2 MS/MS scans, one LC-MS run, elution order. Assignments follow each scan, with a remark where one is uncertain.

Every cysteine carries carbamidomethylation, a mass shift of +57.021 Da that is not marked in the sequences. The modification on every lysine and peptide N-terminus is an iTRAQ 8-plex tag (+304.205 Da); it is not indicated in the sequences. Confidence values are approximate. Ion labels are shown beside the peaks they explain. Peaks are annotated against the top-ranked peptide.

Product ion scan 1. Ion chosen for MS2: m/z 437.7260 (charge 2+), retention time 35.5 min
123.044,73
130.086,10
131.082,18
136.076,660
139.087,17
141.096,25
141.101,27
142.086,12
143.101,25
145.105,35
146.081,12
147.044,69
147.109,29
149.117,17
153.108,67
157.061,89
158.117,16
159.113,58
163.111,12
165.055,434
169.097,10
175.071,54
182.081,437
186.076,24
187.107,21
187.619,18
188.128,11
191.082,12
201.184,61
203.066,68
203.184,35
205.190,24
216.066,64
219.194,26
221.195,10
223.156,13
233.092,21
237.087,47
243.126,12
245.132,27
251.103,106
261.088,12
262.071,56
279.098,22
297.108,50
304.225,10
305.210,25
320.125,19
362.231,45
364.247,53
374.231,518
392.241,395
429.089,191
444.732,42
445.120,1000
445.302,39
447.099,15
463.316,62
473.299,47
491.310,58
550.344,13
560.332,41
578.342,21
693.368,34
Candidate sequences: unassigned

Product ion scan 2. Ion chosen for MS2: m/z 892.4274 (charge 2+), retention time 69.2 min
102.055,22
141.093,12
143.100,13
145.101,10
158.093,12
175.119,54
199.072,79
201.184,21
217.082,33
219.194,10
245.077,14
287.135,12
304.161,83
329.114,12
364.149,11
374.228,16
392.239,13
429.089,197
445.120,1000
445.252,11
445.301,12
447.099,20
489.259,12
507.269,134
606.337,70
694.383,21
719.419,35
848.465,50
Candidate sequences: unassigned

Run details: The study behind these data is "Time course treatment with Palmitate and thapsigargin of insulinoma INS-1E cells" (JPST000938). Organism: Rattus rattus. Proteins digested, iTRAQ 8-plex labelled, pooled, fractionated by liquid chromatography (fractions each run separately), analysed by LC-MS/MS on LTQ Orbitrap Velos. Sample details: material: INS-1E insulinoma cells; strain: INS-1E. The enzyme used for digestion was trypsin. MS/MS on LTQ Orbitrap Velos, fragmentation by HCD.